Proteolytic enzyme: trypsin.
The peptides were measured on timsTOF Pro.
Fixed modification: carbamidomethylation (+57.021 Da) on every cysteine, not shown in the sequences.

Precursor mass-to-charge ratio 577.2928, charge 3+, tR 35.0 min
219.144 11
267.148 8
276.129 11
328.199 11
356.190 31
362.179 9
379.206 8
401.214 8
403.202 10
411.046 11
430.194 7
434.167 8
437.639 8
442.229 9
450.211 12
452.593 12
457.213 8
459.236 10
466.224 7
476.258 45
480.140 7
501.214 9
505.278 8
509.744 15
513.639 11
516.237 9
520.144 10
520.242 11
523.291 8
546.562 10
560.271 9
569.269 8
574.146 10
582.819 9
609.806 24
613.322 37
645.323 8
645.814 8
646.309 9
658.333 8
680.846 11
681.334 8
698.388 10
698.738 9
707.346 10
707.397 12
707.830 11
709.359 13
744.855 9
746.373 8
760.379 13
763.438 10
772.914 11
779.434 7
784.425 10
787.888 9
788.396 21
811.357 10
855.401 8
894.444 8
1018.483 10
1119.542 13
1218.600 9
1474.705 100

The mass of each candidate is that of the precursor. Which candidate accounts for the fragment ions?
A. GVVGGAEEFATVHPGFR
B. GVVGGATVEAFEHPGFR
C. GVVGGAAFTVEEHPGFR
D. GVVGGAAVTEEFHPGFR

Final answer: D, GVVGGAAVTEEFHPGFR.

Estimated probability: 0.99
Peaks accounted for: 362.179 (y3-NH3+) | 379.206 (y3+) | 459.236 (y4-NH3+) | 476.258 (y4+) | 509.744 (y8++) | 560.271 (y9++) | 609.806 (y10++) | 613.322 (y5+) | 645.323 (y11++) | 680.846 (y12++) | 709.359 (y13++) | 760.379 (y6+) | 1018.483 (y8+) | 1119.542 (y9+) | 1218.600 (y10+) | 1474.705 (y14+)